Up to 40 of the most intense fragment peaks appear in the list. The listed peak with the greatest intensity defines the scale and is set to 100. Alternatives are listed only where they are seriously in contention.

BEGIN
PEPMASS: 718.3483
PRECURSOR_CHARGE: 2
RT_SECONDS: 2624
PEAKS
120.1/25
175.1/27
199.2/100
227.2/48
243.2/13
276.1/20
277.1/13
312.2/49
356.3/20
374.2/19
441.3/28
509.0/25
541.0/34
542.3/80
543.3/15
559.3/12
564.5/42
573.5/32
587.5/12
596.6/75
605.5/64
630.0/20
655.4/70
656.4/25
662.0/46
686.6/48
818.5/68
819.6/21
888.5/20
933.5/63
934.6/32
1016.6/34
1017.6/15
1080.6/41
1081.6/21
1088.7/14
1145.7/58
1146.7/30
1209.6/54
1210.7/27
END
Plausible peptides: {"LLEM[+15.9949]DYLTEHR": "99%"}
Mods: oxidation on M4 | Molecular formula: C62H98N16O21S | Theoretical neutral mass: 1434.6813 Da | Bonds covered: 10 of 10 | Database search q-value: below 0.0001 | Protein match: Uncharacterized protein (TGME49_297810, A0A125YGW7) | Observed mass: 1434.682 Da | Residues whose order the peaks leave open: none
Assigned peaks: 175.1 (y1) | 199.2 (a2) | 227.2 (b2) | 312.2 (y2) | 356.3 (b3) | 441.3 (y3) | 541.0 (y8 2+) | 542.3 (y4) | 543.3 (y4 isotope) | 605.5 (y9 2+) | 655.4 (y5) | 656.4 (y5 isotope) | 662.0 (y10 2+) | 818.5 (y6) | 819.6 (y6 isotope) | 933.5 (y7) | 934.6 (y7 isotope) | 1080.6 (y8) | 1081.6 (y8 isotope) | 1209.6 (y9) | 1210.7 (y9 isotope)

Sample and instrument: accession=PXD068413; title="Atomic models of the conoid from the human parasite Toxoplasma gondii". The analysed material came from Toxoplasma gondii. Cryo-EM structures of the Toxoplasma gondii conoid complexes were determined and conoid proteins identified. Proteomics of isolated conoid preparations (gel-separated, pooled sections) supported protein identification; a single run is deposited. Proteins were cut into peptides with trypsin. The experiment used Orbitrap Eclipse as its mass spectrometer. Fragments were measured at unit resolution, so match them within 0.5 m/z.